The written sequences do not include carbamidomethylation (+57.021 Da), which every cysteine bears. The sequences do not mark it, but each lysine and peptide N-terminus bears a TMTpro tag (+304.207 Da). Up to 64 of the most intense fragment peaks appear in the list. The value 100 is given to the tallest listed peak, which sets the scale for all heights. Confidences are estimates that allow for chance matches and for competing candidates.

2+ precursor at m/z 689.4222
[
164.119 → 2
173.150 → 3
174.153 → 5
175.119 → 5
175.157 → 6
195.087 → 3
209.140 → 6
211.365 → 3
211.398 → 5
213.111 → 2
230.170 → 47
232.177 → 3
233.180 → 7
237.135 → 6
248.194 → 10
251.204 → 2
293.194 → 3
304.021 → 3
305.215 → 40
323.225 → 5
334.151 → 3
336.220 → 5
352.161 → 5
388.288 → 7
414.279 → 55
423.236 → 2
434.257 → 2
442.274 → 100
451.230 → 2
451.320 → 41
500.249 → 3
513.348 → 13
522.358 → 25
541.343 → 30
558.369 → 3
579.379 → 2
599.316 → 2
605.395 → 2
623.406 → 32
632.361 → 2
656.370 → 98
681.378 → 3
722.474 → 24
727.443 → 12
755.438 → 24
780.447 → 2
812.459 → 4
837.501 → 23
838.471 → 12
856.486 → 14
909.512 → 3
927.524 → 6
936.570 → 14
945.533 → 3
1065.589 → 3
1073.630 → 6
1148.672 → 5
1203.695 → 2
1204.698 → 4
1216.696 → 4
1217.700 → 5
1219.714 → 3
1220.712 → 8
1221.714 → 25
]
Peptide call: HVDVTAK
Confidence: 99%
Competing matches: nothing close
Molecular formula: C49[13C]14H106N12[15N]4O17 | Calculated monoisotopic mass: 1376.8273 Da | Mass error: +1.9 ppm | Matched intensity: 70% | Backbone bonds with an ion: 6 of 6 | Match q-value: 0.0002 | From protein: Cytochrome P450 2C11 (Cyp2c11, P08683) | Protein positions: 316-322 | Species: Rattus norvegicus
Identified fragments:
[
164.119 → 2 = none
173.150 → 3 = none
174.153 → 5 = none
175.119 → 5 = none
175.157 → 6 = none
195.087 → 3 = none
209.140 → 6 = none
211.365 → 3 = none
211.398 → 5 = none
213.111 → 2 = none
230.170 → 47 = none
232.177 → 3 = none
233.180 → 7 = none
237.135 → 6 = none
248.194 → 10 = none
251.204 → 2 = none
293.194 → 3 = none
304.021 → 3 = none
305.215 → 40 = whole tag
323.225 → 5 = none
334.151 → 3 = none
336.220 → 5 = none
352.161 → 5 = none
388.288 → 7 = none
414.279 → 55 = a1+
423.236 → 2 = none
434.257 → 2 = none
442.274 → 100 = b1+
451.230 → 2 = none
451.320 → 41 = y1+
500.249 → 3 = none
513.348 → 13 = a2+
522.358 → 25 = y2+
541.343 → 30 = b2+
558.369 → 3 = none
579.379 → 2 = none
599.316 → 2 = none
605.395 → 2 = y3-H2O+
623.406 → 32 = y3+
632.361 → 2 = none
656.370 → 98 = b3+
681.378 → 3 = none
722.474 → 24 = y4+
727.443 → 12 = a4+
755.438 → 24 = b4+
780.447 → 2 = none
812.459 → 4 = none
837.501 → 23 = y5+
838.471 → 12 = b5-H2O+
856.486 → 14 = b5+
909.512 → 3 = b6-H2O+
927.524 → 6 = b6+
936.570 → 14 = y6+
945.533 → 3 = none
1065.589 → 3 = none
1073.630 → 6 = none
1148.672 → 5 = none
1203.695 → 2 = none
1204.698 → 4 = none
1216.696 → 4 = none
1217.700 → 5 = none
1219.714 → 3 = none
1220.712 → 8 = none
1221.714 → 25 = none
]

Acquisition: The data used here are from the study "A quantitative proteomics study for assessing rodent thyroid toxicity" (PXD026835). Sample: Rattus norvegicus. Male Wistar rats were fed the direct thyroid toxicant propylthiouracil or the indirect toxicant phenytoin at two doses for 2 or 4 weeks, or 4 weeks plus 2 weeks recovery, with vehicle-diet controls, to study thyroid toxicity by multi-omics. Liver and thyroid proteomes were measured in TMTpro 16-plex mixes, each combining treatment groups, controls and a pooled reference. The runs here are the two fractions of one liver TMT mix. Experimental condition: strain: Wistar (RjHan:WI), male; material: liver; fraction: 1. Proteolysis was carried out with trypsin. Instrument: Q Exactive HF; fragmentation: HCD.